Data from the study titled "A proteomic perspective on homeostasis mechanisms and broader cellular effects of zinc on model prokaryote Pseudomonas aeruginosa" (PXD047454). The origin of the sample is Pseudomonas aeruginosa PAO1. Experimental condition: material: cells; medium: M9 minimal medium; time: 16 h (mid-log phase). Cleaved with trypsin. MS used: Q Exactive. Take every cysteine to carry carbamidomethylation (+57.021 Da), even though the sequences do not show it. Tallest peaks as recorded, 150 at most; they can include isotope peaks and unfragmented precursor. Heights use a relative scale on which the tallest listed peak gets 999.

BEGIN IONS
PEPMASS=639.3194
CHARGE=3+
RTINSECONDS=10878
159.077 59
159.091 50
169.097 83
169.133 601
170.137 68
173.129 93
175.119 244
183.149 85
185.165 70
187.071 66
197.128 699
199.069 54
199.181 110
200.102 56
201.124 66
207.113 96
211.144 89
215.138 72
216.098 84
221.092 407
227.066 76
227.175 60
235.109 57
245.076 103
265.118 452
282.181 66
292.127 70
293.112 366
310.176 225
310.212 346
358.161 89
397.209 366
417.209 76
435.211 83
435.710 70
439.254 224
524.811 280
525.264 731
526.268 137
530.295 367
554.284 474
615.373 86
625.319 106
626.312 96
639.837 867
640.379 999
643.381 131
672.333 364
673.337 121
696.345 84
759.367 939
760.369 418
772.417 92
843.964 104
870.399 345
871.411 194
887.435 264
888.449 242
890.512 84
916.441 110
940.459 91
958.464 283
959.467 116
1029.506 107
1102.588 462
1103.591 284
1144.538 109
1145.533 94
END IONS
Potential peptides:
1. YGIPVIEDAAQSFGASYK (0.99)
Elemental formula: C88H130N20O28 | Error: +0.0 ppm | Matched intensity: 62% | Backbone bonds with an ion: 12 of 17 | Source protein: UDP-2-acetamido-2-deoxy-3-oxo-D-glucuronate aminotransferase (wbpE, Q9HZ76) | Residues: 149-166 | Protein's organism: Pseudomonas aeruginosa | Observed mass: 1914.936 Da | Order not fixed by the main ion series: Y1-G2, I3-V5, G14-A15, Y17-K18
Peaks accounted for:
m/z 310.176: y2
m/z 397.209: y3
m/z 525.264: y5
m/z 672.333: y6
m/z 759.367: y7
m/z 958.464: y9
m/z 1144.538: y11
m/z 221.092: b2
m/z 530.295: b5
m/z 643.381: b6
m/z 772.417: b7
m/z 887.435: b8
m/z 1029.506: b10
m/z 870.399: y8-NH3
m/z 435.211: y8-H2O 2+
m/z 940.459: b9-H2O
m/z 159.077: internal AS
m/z 169.133: internal PV-CO
m/z 183.149: internal IP-CO
m/z 187.071: internal DA
m/z 197.128: internal PV
m/z 200.102: internal AQ
m/z 207.113: internal SF-CO
m/z 211.144: internal IP
m/z 216.098: internal QS
m/z 227.066: internal ED-H2O
m/z 235.109: internal SF
m/z 245.076: internal ED
m/z 292.127: internal SFG
m/z 310.212: internal IPV
m/z 358.161: internal IED
m/z 439.254: internal PVIE
m/z 554.284: internal PVIED
m/z 625.319: internal PVIEDA
m/z 170.137: internal PV-CO M+1
m/z 435.710: y8-H2O 2+ M+1
m/z 526.268: y5 M+1
m/z 673.337: y6 M+1
m/z 760.369: y7 M+1
m/z 959.467: y9 M+1
m/z 1145.533: y11 M+1